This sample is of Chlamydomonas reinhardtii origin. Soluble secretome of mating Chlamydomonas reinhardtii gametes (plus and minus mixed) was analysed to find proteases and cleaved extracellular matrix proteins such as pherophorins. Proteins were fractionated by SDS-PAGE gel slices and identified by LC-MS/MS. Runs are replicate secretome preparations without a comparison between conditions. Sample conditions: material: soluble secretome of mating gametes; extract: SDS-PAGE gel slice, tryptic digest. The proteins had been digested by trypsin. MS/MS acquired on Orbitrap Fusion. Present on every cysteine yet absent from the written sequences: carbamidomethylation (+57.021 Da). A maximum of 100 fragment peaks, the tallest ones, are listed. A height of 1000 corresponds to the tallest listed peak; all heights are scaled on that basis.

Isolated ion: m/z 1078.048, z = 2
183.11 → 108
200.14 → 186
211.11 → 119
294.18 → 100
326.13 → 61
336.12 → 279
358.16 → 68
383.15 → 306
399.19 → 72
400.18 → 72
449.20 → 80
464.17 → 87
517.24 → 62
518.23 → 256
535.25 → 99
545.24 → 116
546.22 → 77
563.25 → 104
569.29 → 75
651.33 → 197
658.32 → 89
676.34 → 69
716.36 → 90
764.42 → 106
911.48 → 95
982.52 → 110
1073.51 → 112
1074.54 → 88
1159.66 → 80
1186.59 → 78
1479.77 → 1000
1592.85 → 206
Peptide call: QVDGYLPTAEVAFIDEIFK
Match probability: 0.90
Explained intensity: 78%
Cleavages seen: 8 of 18
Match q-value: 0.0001
Taxon: Chlamydomonas reinhardtii
Observed mass: 2154.081 Da
Stretches of unproven order: Q1-G4, P7-V11, D15-I17, F18-K19
Fragment assignments:
1479.77	y13
383.15	b4-NH3
336.12	internal-DGY
1592.85	y14
651.33	y5
200.14	a2
211.11	b2-NH3
545.24	b5-H2O
982.52	y8
764.42	y6
563.25	b5
294.18	y2
535.25	a5
911.48	y7
658.32	b6-H2O
546.22	b5-NH3
569.29	internal-PTAEVA
399.19	internal-PTAE
400.18	b4
676.34	b6
358.16	internal-IDE
326.13	b3-NH3